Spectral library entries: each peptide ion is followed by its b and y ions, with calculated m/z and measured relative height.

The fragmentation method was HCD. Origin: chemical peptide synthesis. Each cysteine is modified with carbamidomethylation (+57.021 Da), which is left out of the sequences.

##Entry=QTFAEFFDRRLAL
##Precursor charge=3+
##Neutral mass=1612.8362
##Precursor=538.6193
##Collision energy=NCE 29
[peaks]
132.10 / 0.230 = y1
203.14 / 0.050 = y2
230.11 / 0.020 = b2
314.72 / 0.220 = y5²⁺
445.76 / 0.060 = y7²⁺
519.30 / 0.400 = y8²⁺
583.82 / 0.620 = y9²⁺
619.34 / 1.000 = y10²⁺
628.43 / 0.040 = y5
692.87 / 0.780 = y11²⁺
743.40 / 0.210 = y12²⁺

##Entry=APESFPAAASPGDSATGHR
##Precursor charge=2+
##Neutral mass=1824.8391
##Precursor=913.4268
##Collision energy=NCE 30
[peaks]
169.10 / 0.100 = b2
175.12 / 0.040 = y1
298.14 / 0.130 = b3
385.17 / 0.140 = b4
532.24 / 0.200 = b5
628.32 / 0.190 = y6
647.81 / 0.270 = y14²⁺
700.33 / 0.050 = b7
771.37 / 0.080 = b8
842.40 / 0.050 = b9
877.91 / 0.050 = y18²⁺
897.42 / 0.380 = y9
984.45 / 0.240 = y10
1055.49 / 0.290 = y11
1126.52 / 0.150 = y12
1197.56 / 0.080 = y13
1294.61 / 1.000 = y14

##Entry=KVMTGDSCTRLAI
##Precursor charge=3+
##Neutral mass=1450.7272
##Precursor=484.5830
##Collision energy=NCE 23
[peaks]
132.10 / 0.330 = y1
203.14 / 0.120 = y2
228.17 / 0.020 = b2
287.19 / 0.020 = y5²⁺
316.22 / 0.020 = y3
316.66 / 0.020 = b6²⁺
359.21 / 0.060 = b3
360.17 / 0.070 = b7²⁺
367.20 / 0.060 = y6²⁺
410.72 / 0.070 = y7²⁺
460.26 / 0.040 = b4
472.32 / 0.080 = y4
517.28 / 0.030 = b5
568.76 / 0.200 = b10²⁺
573.37 / 0.340 = y5
625.30 / 0.380 = b11²⁺
632.31 / 0.210 = b6
660.82 / 1.000 = b12²⁺
719.34 / 0.070 = b7
733.40 / 0.110 = y6
820.43 / 0.030 = y7
879.37 / 0.010 = b8

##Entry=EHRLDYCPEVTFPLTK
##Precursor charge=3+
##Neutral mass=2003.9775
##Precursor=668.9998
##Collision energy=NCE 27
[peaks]
147.11 / 0.090 = y1
248.16 / 0.140 = y2
267.11 / 0.070 = b2
326.16 / 0.170 = b5²⁺
361.24 / 0.030 = y3
403.24 / 0.020 = y7²⁺
407.70 / 0.150 = b6²⁺
423.21 / 0.040 = b3
458.30 / 0.660 = y4
487.71 / 0.770 = b7²⁺
516.29 / 1.000 = y9²⁺
536.24 / 0.080 = b8²⁺
536.29 / 0.030 = b4
596.31 / 0.110 = y10²⁺
600.76 / 0.490 = b9²⁺
605.37 / 0.240 = y5
650.29 / 0.140 = b10²⁺
651.32 / 0.230 = b5
700.82 / 0.050 = b11²⁺
706.41 / 0.750 = y6
774.35 / 0.010 = b12²⁺
805.48 / 0.600 = y7
814.38 / 0.340 = b6
869.95 / 0.070 = y14²⁺
934.52 / 0.210 = y8
974.41 / 0.500 = b7
1031.58 / 0.990 = y9
1191.61 / 0.020 = y10
1200.51 / 0.080 = b9

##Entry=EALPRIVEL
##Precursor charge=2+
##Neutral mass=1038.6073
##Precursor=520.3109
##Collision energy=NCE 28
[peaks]
132.10 / 0.280 = y1
201.09 / 0.340 = b2
261.14 / 0.070 = y2
314.17 / 0.050 = b3
360.21 / 0.010 = y3
363.73 / 0.090 = y6²⁺
420.27 / 0.030 = y7²⁺
567.32 / 0.020 = b5
629.40 / 0.040 = y5
680.41 / 0.040 = b6
726.45 / 1.000 = y6
779.48 / 0.200 = b7
839.53 / 0.180 = y7
908.52 / 0.200 = b8
910.57 / 0.030 = y8

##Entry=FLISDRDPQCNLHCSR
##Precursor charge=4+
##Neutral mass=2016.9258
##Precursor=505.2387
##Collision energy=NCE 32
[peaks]
175.12 / 0.070 = y1
261.16 / 0.230 = b2
262.15 / 0.020 = y2
280.12 / 0.150 = y4²⁺
336.67 / 0.060 = y5²⁺
393.69 / 0.020 = y6²⁺
422.18 / 0.230 = y3
473.70 / 0.060 = y7²⁺
481.55 / 0.060 = y11³⁺
548.90 / 0.390 = y13³⁺
559.24 / 0.400 = y4
586.26 / 0.310 = y9²⁺
586.60 / 1.000 = y14³⁺
624.29 / 0.170 = y15³⁺
672.32 / 0.120 = y5
721.82 / 0.060 = y11²⁺
779.34 / 0.040 = y12²⁺
786.37 / 0.190 = y6
822.85 / 0.410 = y13²⁺
879.39 / 0.050 = y14²⁺
946.40 / 0.120 = y7
1171.51 / 0.020 = y9

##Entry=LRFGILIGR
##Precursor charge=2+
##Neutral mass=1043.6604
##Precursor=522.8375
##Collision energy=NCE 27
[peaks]
175.12 / 0.390 = y1
232.14 / 0.090 = y2
270.19 / 0.230 = b2
345.22 / 0.080 = y3
388.24 / 0.080 = y7²⁺
458.31 / 0.140 = y4
587.37 / 0.070 = b5
628.41 / 0.200 = y6
700.45 / 0.210 = b6
775.48 / 1.000 = y7
813.53 / 0.310 = b7
870.56 / 0.310 = b8

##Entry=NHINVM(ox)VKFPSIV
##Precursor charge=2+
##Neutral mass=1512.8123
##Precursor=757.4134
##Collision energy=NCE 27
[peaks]
118.09 / 0.030 = y1
231.17 / 0.130 = y2
252.11 / 1.000 = b2
365.19 / 0.550 = b3
415.26 / 0.680 = y4
479.24 / 0.140 = b4
550.29 / 0.150 = b9²⁺
562.32 / 0.140 = y5
578.30 / 0.130 = b5
598.82 / 0.080 = b10²⁺
642.33 / 0.110 = b11²⁺
698.87 / 0.340 = b12²⁺
700.39 / 0.100 = y12²⁺
824.41 / 0.160 = b7
936.52 / 0.080 = y8
952.50 / 0.110 = b8
1099.57 / 0.240 = b9
1149.63 / 0.240 = y10
1262.72 / 0.150 = y11

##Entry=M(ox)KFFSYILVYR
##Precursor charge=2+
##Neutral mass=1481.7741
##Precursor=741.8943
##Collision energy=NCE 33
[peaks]
175.12 / 0.130 = y1
276.14 / 0.380 = b2
338.18 / 0.110 = y2
423.21 / 0.340 = b3
437.25 / 0.070 = y3
550.33 / 0.110 = y4
570.27 / 0.070 = b4
657.31 / 0.020 = b5
663.42 / 0.140 = y5
668.38 / 0.080 = y10²⁺
820.37 / 0.020 = b6
826.48 / 0.210 = y6
913.51 / 0.490 = y7
1060.58 / 0.940 = y8
1207.65 / 1.000 = y9
1335.75 / 0.050 = y10

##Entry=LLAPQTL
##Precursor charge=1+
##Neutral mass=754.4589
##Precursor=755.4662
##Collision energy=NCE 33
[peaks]
132.10 / 0.060 = y1
227.18 / 0.210 = b2
233.15 / 0.030 = y2
298.21 / 0.070 = b3
361.21 / 0.090 = y3
458.26 / 1.000 = y4
529.30 / 0.190 = y5
624.37 / 0.020 = b6

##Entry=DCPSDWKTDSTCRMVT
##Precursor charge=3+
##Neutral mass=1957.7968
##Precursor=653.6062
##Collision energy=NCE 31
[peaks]
120.07 / 0.070 = y1
219.13 / 0.020 = y2
276.06 / 0.390 = b2
506.28 / 0.020 = y4
599.78 / 0.040 = y10²⁺
666.31 / 0.050 = y5
692.82 / 0.120 = y11²⁺
750.33 / 0.070 = y12²⁺
767.35 / 0.040 = y6
793.85 / 0.160 = y13²⁺
842.38 / 1.000 = y14²⁺
854.39 / 0.130 = y7
969.41 / 0.100 = y8
1070.46 / 0.220 = y9
1198.56 / 0.070 = y10
1384.63 / 0.020 = y11

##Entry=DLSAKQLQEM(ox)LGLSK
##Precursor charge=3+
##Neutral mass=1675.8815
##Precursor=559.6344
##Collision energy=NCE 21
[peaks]
229.12 / 0.160 = b2
234.14 / 0.020 = y2
316.15 / 0.030 = b3
404.25 / 0.020 = y4
442.75 / 0.020 = b8²⁺
461.24 / 0.020 = y8²⁺
507.27 / 0.010 = b9²⁺
517.33 / 0.020 = y5
580.78 / 0.020 = b10²⁺
637.33 / 0.010 = b11²⁺
643.34 / 0.020 = b6
645.86 / 0.050 = y11²⁺
664.37 / 0.030 = y6
681.38 / 0.120 = y12²⁺
724.89 / 1.000 = y13²⁺
756.43 / 0.020 = b7
793.41 / 0.100 = y7
921.47 / 0.020 = y8

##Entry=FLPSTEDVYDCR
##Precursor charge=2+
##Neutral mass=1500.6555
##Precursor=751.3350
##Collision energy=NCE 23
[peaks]
261.16 / 0.050 = b2
335.15 / 0.040 = y2
613.24 / 0.030 = y4
621.26 / 1.000 = y10²⁺
677.80 / 0.020 = y11²⁺
712.31 / 0.010 = y5
827.34 / 0.020 = y6
956.38 / 0.020 = y7
1057.43 / 0.020 = y8
1144.46 / 0.030 = y9
1241.51 / 0.120 = y10